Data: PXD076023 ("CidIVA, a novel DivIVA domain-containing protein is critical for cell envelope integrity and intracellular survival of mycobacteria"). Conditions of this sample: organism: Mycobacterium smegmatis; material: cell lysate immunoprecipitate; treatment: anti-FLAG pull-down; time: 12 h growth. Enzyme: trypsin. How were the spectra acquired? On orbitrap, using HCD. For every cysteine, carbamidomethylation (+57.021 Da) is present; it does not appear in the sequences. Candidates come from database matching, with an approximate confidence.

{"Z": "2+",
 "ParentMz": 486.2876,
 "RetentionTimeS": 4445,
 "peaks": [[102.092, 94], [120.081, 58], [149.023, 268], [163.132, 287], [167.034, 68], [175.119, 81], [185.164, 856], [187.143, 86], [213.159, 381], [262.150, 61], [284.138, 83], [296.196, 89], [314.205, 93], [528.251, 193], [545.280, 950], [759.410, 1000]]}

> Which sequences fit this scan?
LVTLPWSR
Estimated probability: 0.99

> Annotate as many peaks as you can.
175.119 y1, 185.164 a2, 213.159 b2, 262.150 y2, 284.138 int. PW, 296.196 b3-H2O, 314.205 b3, 528.251 y4-NH3, 545.280 y4, 759.410 y6

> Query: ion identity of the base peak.
At m/z 759.410: y6, corresponding to the last 6 residues (TLPWSR), charge 1+.